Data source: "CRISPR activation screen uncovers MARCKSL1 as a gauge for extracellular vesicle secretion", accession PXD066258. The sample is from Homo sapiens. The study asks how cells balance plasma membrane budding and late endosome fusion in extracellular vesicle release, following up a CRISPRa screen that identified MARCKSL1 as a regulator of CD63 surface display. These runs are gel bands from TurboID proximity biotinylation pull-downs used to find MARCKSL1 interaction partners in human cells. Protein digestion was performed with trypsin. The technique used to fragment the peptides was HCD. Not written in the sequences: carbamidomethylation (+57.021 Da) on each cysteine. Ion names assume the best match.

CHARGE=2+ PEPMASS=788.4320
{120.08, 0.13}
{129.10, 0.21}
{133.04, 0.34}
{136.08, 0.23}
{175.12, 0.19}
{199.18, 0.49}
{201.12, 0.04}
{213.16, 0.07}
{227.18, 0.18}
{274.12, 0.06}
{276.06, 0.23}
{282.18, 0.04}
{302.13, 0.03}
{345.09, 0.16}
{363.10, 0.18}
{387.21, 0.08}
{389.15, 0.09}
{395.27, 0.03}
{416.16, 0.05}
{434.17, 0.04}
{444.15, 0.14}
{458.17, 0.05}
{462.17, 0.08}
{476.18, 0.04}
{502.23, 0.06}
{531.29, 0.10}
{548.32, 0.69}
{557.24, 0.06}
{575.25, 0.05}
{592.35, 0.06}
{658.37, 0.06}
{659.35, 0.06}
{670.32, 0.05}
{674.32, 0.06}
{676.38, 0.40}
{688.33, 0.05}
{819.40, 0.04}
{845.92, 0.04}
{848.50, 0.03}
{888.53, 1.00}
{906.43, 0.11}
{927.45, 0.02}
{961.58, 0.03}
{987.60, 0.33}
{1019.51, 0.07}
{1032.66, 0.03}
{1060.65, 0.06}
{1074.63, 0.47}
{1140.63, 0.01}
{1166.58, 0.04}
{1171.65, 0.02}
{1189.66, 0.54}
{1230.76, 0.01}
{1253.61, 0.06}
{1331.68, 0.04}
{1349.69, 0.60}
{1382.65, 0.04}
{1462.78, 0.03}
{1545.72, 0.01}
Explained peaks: 133.04 imm. C(cam); 136.08 imm. Y; 175.12 y1; 199.18 a2; 213.16 internal VL; 227.18 b2; 274.12 internal LC; 276.06 internal CD; 302.13 internal DSV; 345.09 internal CDS-H2O; 363.10 internal CDS; 387.21 b3; 389.15 internal LCD; 462.17 internal CDSV; 476.18 internal LCDS; 502.23 b4; 531.29 y4-NH3; 548.32 y4; 659.35 y5-NH3; 670.32 b6-H2O; 676.38 y5; 688.33 b6; 888.53 y7; 987.60 y8; 1074.63 y9; 1171.65 y10-H2O; 1189.66 y10; 1331.68 y11-H2O; 1349.69 y11; 1462.78 y12
Best match: LLCDSVVLQPYLR
Estimated probability: 99%
Modified residues: only the fixed ones
Calculated mass: 1574.8490 Da
Intensity explained: 81%
Cleavages seen: 9 of 12
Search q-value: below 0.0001
From protein: E3 ubiquitin-protein ligase UBR5 (UBR5, O95071)
Position in protein: 1091-1103
Neutral mass: 1574.849 Da